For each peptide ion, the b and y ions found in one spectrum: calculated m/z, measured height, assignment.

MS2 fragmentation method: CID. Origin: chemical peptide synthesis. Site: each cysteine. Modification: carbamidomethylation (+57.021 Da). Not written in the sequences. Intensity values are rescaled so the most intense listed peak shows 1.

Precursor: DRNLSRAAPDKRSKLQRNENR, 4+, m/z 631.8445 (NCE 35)
548.778 1.000 <b10^2> / 714.911 0.581 <y11^2> / 476.943 0.514 <y11^3> / 612.826 0.235 <b11^2> / 613.010 0.235 <b16^3> /
784.086 0.144 <b20^3> / 491.265 0.106 <b9^2> / 289.162 0.094 <y2> / 371.701 0.066 <b6^2> / 690.876 0.058 <b12^2> /
665.044 0.050 <b17^3> / 571.315 0.050 <y14^3> / 586.294 0.048 <b5> / 703.058 0.045 <b18^3> / 734.392 0.043 <b13^2> /
572.813 0.042 <y9^2> / 751.748 0.038 <y19^3> / 1096.549 0.033 <b10> / 772.424 0.032 <y12^2> / 532.247 0.029 <y4> /
499.262 0.027 <b4> / 271.816 0.026 <b7^3> / 272.135 0.026 <b2> / 713.733 0.021 <y18^3> / 515.285 0.019 <y12^3> /
529.297 0.018 <y8^2> / 820.951 0.018 <y13^2> / 981.522 0.017 <b9> / 688.349 0.017 <y5> / 465.249 0.015 <y7^2> /
884.470 0.015 <b8> / 856.469 0.013 <y14^2> / 742.395 0.012 <b6> / 327.846 0.012 <b9^3> / 460.920 0.012 <b12^3> /
434.245 0.011 <y10^3> / 570.324 0.011 <b15^3> / 676.039 0.011 <y17^3> / 891.988 0.010 <y15^2> / 418.204 0.009 <y3> /
647.028 0.008 <y16^3> / 489.931 0.008 <b13^3> / 442.738 0.007 <b8^2> / 407.220 0.007 <b7^2> / 798.440 0.007 <b14^2> /
230.121 0.006 <y5^3> / 813.433 0.006 <b7> / 650.863 0.005 <y10^2> / 248.137 0.005 <b6^3> / 366.188 0.003 <b10^3> /
854.982 0.003 <b15^2> / 386.178 0.003 <b3> / 266.627 0.003 <y4^2> / 272.807 0.003 <y6^3> / 382.211 0.003 <y9^3> /
1070.096 0.002 <y18^2> / 209.606 0.001 <y3^2>

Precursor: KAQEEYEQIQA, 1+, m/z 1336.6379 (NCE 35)
1119.532 1.000 <b9> / 1247.590 0.500 <b10> / 1006.448 0.267 <b8> / 878.389 0.192 <b7> / 749.346 0.080 <b6> /
586.283 0.041 <b5> / 1137.506 0.012 <y9> / 1208.543 0.010 <y10> / 457.241 0.009 <b4> / 880.405 0.006 <y7> /
1009.447 0.006 <y8> / 751.362 0.005 <y6> / 459.256 0.003 <y4> / 588.299 0.002 <y5>

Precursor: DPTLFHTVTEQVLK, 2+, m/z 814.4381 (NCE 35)
1054.589 1.000 <y9> / 1201.658 0.786 <y10> / 917.530 0.707 <y8> / 708.398 0.395 <y12^2> / 717.414 0.272 <y6> /
711.346 0.227 <b6> / 657.874 0.215 <y11^2> / 574.287 0.210 <b5> / 1368.679 0.195 <b12> / 487.324 0.168 <y4> /
1141.552 0.159 <b10> / 1481.763 0.134 <b13> / 911.462 0.127 <b8> / 1269.611 0.124 <b11> / 527.798 0.123 <y9^2> /
635.309 0.117 <b11^2> / 1314.742 0.114 <y11> / 684.843 0.096 <b12^2> / 601.332 0.089 <y10^2> / 616.366 0.073 <y5> /
427.219 0.071 <b4> / 1012.510 0.060 <b9> / 314.135 0.056 <b3> / 816.483 0.054 <y7> / 359.265 0.048 <y3> /
459.269 0.044 <y8^2> / 260.197 0.044 <y2> / 741.385 0.039 <b13^2> / 1415.789 0.033 <y12> / 571.280 0.027 <b10^2> /
756.925 0.016 <y13^2> / 506.759 0.007 <b9^2> / 456.235 0.003 <b8^2> / 1512.842 0.001 <y13>

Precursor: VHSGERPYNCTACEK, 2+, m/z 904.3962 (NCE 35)
882.344 1.000 <y7> / 831.343 0.937 <b14^2> / 854.862 0.933 <y14^2> / 786.333 0.770 <y13^2> / 1372.606 0.580 <b12> /
666.332 0.481 <b6> / 1142.460 0.402 <y9> / 1571.658 0.384 <y13> / 1298.562 0.312 <y10> / 766.822 0.291 <b13^2> /
768.302 0.249 <y6> / 1301.569 0.228 <b11> / 1040.491 0.219 <b9> / 436.186 0.214 <y3> / 1484.626 0.195 <y12> /
507.223 0.187 <y4> / 649.784 0.183 <y10^2> / 926.448 0.182 <b8> / 686.807 0.132 <b12^2> / 510.231 0.122 <b5> /
608.271 0.083 <y5> / 1045.408 0.078 <y8> / 324.167 0.078 <b3> / 1200.521 0.068 <b10> / 763.385 0.066 <b7> /
1427.604 0.060 <y11> / 1532.637 0.060 <b13> / 463.728 0.027 <b8^2> / 1661.679 0.021 <b14> / 381.188 0.021 <b4> /
523.208 0.016 <y8^2>

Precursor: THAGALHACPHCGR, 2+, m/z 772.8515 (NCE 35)
653.798 1.000 <y12^2> / 994.409 0.967 <y8> / 626.283 0.932 <y5> / 857.351 0.822 <y7> / 919.420 0.550 <b9> /
786.313 0.507 <y6> / 1107.494 0.389 <y9> / 551.294 0.383 <b6> / 688.353 0.356 <b7> / 759.390 0.346 <b8> /
1235.552 0.288 <y11> / 1306.589 0.259 <y12> / 438.210 0.200 <b5> / 722.328 0.160 <y13^2> / 618.280 0.133 <y11^2> /
392.171 0.108 <y3> / 310.151 0.098 <b3> / 239.114 0.095 <b2> / 1178.531 0.087 <y10> / 497.708 0.086 <y8^2> /
1153.532 0.075 <b11> / 529.230 0.041 <y4> / 1313.563 0.036 <b12> / 232.140 0.032 <y2> / 589.769 0.022 <y10^2> /
1370.584 0.019 <b13> / 367.172 0.017 <b4> / 685.796 0.016 <b13^2> / 508.740 0.012 <b10^2> / 577.270 0.007 <b11^2> /
460.214 0.007 <b9^2>